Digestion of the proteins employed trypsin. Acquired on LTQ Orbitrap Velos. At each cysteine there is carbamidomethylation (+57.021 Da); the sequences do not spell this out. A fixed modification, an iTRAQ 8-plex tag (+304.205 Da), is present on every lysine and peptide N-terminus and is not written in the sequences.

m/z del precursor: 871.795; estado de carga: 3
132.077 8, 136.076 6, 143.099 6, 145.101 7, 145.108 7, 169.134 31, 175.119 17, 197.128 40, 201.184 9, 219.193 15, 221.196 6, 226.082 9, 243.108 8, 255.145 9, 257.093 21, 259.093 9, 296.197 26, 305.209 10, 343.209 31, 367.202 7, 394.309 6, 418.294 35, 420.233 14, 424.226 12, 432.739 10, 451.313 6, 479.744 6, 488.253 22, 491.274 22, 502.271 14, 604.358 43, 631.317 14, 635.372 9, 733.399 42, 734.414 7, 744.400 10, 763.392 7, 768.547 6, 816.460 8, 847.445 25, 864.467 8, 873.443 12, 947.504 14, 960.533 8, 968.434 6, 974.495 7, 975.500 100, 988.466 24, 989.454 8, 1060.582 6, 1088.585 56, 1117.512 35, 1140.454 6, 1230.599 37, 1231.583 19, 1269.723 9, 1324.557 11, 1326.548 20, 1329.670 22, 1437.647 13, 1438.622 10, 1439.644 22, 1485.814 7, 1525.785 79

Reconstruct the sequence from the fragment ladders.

Charge 3+ and m/z 871.795 put the neutral mass of the precursor at 2612.363 Da.

From a start of water plus a proton (19.018), the y ions read from the C-terminal end:
y1 175.119: +156.101 = R
y 502.271: +327.152 = residues not identified by this step
y 631.317: +129.046 = E
y 744.400: +113.083 = L/I
y 873.443: +129.043 = E
y 988.466: +115.023 = D
y 1117.512: +129.046 = E
y 1230.599: +113.087 = L/I
y 1329.670: +99.071 = V
y 1525.785: +196.115 = a mass that would fit P + V
Subtracting the last y ion from MH+: 1087.59 = residues not identified by this step

b series, N-terminal residue first, counted from a proton (1.007):
b1 420.233: +419.226 = D with the terminal +304.21
b2 491.274: +71.041 = A
b3 604.358: +113.084 = L/I
b4 733.399: +129.041 = E
b5 847.445: +114.046 = N
b6 975.500: +128.055 = Q
b7 1088.585: +113.085 = L/I

So far the sequence reads DALENQL<gap 196.115>VLEDELE<gap 327.152>R, with masses in place of the unread parts. Mass does not tell L from I, so L stands for either.

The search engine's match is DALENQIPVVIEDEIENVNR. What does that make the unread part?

196.115 = PV (calculated 196.121)
327.152 = NVN (calculated 327.154)
Calculated mass 2612.360 Da; observed 2612.363 Da.

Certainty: 0.99
Ion assignments:
y1 +R: 175.12
y4 +NVN: 502.27
y5 +E: 631.32
y6 +I: 744.40
y7 +E: 873.44
y8 +D: 988.47
y9 +E: 1117.51
y10 +I: 1230.60
y11 +V: 1329.67
y13 +PV: 1525.79
y13^2+: 763.39
b1 +D: 420.23
b2 +A: 491.27
b3 +L: 604.36
b4 +E: 733.40
b5 +N: 847.45
b6 +Q: 975.50
b7 +I: 1088.59
a6: 947.50
internal PV-CO: 169.13
internal PV: 197.13
internal NQ: 243.11
internal PVV: 296.20